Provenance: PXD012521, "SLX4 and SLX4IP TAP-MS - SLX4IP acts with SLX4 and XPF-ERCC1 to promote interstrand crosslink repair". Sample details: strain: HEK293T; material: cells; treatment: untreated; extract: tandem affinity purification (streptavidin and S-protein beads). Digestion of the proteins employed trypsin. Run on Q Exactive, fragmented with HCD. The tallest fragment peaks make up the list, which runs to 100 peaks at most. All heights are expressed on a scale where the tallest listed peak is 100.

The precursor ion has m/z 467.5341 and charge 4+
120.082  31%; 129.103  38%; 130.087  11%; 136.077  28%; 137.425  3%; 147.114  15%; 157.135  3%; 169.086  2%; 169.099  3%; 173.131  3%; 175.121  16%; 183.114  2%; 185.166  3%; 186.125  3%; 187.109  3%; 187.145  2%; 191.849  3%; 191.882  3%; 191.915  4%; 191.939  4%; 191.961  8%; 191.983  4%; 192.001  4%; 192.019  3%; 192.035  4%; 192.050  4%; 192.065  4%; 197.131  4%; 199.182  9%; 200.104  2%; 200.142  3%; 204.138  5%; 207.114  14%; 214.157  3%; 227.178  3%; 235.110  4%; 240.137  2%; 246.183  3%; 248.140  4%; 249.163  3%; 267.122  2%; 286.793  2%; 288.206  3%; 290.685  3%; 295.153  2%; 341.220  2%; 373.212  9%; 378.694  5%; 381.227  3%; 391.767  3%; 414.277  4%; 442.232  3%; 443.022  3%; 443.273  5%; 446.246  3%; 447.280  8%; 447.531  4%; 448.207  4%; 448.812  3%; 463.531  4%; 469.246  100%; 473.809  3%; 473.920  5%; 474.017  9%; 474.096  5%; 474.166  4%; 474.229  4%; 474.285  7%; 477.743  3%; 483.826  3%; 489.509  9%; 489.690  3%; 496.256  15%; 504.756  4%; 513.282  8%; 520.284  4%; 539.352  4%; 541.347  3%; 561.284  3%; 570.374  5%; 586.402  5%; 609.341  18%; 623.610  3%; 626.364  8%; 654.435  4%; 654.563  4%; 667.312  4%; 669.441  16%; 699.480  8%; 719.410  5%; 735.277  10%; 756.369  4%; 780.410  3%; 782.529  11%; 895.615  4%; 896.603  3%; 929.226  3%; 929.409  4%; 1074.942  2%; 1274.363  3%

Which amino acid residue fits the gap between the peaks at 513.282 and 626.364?
The interval measures 113.082 and matches leucine or isoleucine (L/I), residue mass 113.084.

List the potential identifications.
QIRDIM(+15.99)QALLVRPLGK (confidence 99%)

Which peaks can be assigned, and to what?
129.103 y1-H2O, 130.087 y1-NH3, 147.114 y1, 186.125 y2-H2O, 187.109 y2-NH3, 204.138 y2, 214.157 a2, 248.140 b4-H2O^2, 378.694 b6-NH3^2, 381.227 b3-NH3, 391.767 y7^2, 414.277 y4, 442.232 b7-H2O^2, 477.743 b8-H2O^2, 483.826 y9^2, 496.256 b4-NH3, 513.282 b4, 539.352 y10-NH3^2, 570.374 y5, 609.341 b5-NH3, 626.364 b5, 669.441 y6, 756.369 b6-NH3, 782.529 y7, 895.615 y8

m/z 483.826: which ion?
The ion y9^2 gives the peak at m/z 483.826; it corresponds to the last 9 residues (ALLVRPLGK), charge 2+.

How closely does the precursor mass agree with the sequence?
Error +10.7 ppm vs. calculated m/z 467.5291.

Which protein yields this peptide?
Telomeric repeat-binding factor 2 (TERF2, Q15554), residues 120 to 135.